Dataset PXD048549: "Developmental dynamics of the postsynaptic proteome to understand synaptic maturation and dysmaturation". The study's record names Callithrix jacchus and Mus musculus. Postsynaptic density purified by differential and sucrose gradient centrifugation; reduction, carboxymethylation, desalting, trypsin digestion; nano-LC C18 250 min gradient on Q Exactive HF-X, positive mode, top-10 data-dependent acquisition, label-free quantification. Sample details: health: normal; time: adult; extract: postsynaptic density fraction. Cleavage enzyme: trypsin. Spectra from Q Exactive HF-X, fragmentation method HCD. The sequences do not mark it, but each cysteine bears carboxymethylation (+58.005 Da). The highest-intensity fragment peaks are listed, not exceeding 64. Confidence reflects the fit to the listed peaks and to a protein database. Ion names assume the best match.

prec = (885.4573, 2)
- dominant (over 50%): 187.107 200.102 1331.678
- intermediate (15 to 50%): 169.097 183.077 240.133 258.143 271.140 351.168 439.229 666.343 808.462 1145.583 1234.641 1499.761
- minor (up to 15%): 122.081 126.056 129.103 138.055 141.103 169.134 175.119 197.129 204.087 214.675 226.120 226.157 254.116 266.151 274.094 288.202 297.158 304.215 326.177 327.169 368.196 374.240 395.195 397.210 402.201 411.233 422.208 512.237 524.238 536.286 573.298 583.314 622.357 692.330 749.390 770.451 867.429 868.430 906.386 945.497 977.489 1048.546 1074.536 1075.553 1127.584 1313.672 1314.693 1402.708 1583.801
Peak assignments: 187.11: y(2) +PA; 258.14: y(3) +A; 583.31: y(6) +PVE; 808.46: y(8) +PK; 1234.64: y(12); 1331.68: y(13) +P; 666.34: y(13)²⁺; 1402.71: y(14) +A; 1499.76: y(15) +P; 200.10: b(2) +AQ; 271.14: b(3) +A; 368.20: b(4) +P; 439.23: b(5) +A; 536.29: b(6) +P; 1583.80: b(16); 169.10: y(2)-H2O; 240.13: y(3)-H2O; 1048.55: y(10)-H2O; 1313.67: y(13)-H2O; 183.08: b(2)-NH3; 254.12: b(3)-NH3; 351.17: b(4)-NH3; 422.21: b(5)-NH3; 411.23: a(5); 169.13: internal PV-CO; 197.13: internal PV; 266.15: internal PAP; 297.16: internal QAP; 395.20: internal PPAE; 397.21: internal PVEA; 524.24: internal PPAEE; 622.36: internal PKPVEA
Interpretation: AQAPAPPAEEPKPVEAPA, 0.99
PTMs: none | Error: +0.3 ppm | Cleavages seen: 9 of 17 | Source protein: Brain acid soluble protein 1 (BASP1, U3DDQ2) | Residues: 201-218 | Cleavage: one end was not made by the enzyme